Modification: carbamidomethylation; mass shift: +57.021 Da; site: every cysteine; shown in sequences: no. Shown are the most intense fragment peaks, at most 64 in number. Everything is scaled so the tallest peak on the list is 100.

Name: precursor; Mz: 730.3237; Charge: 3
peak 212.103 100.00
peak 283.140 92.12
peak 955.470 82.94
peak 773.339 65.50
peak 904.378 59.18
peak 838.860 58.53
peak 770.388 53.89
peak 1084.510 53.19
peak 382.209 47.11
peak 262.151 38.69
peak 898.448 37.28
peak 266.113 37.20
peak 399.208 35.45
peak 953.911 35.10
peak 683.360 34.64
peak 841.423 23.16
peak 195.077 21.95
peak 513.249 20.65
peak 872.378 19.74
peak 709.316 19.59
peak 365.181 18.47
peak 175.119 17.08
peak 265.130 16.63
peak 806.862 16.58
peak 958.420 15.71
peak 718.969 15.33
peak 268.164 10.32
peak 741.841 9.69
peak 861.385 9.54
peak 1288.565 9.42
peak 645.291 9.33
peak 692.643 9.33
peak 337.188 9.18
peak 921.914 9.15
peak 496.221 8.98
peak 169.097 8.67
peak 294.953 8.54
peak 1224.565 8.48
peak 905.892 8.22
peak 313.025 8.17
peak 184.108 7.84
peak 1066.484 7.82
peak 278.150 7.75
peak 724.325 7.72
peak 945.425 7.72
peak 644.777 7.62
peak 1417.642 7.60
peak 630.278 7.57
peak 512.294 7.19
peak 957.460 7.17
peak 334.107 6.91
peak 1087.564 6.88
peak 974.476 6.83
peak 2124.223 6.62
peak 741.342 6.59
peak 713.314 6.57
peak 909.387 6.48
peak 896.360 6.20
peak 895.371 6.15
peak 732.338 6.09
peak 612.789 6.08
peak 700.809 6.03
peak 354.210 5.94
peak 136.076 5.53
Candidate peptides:
* NPAVMMGAEGM[Oxidation]EGGASGNLHSR (confidence 0.99)
PTMs: oxidation on M11
Elemental formula: C86H141N29O32S3
Monoisotopic mass: 2187.9460 Da
Precursor error: +1.5 ppm
From protein: E3 ubiquitin-protein ligase HECW2 (HECW2, Q9P2P5)
Precursor neutral mass: 2187.949 Da
Order taken from the database: N1-P2, G7-A8, G17-N18
Fragment annotation: {"y1": 175.119, "y2": 262.151, "y3": 399.208, "y4": 512.294, "y6": 683.360, "y7": 770.388, "y8": 841.423, "y9": 898.448, "y10": 955.470, "y11": 1084.510, "y13": 1288.565, "y14 2+": 709.316, "y16 2+": 773.339, "y17 2+": 838.860, "y18 2+": 904.378, "y19 2+": 953.911, "b2": 212.103, "b3": 283.140, "b4": 382.209, "b5": 513.249, "b10": 958.420, "y13-CH4SO": 1224.565, "y16-CH4SO 2+": 741.342, "y17-CH4SO 2+": 806.862, "y18-CH4SO 2+": 872.378, "y18-H2O 2+": 895.371, "y19-CH4SO 2+": 921.914, "b2-NH3": 195.077, "b3-H2O": 265.130, "b3-NH3": 266.113, "b4-NH3": 365.181, "b5-NH3": 496.221, "a2": 184.108, "a4": 354.210, "prec-H2O 3+": 724.325, "internal PA": 169.097, "internal PAV": 268.164, "internal EGM[Oxidation]": 334.107, "y16-CH4SO 2+ M+1": 741.841}

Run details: The sample is from Homo sapiens. Cleaved with trypsin. These are HCD spectra.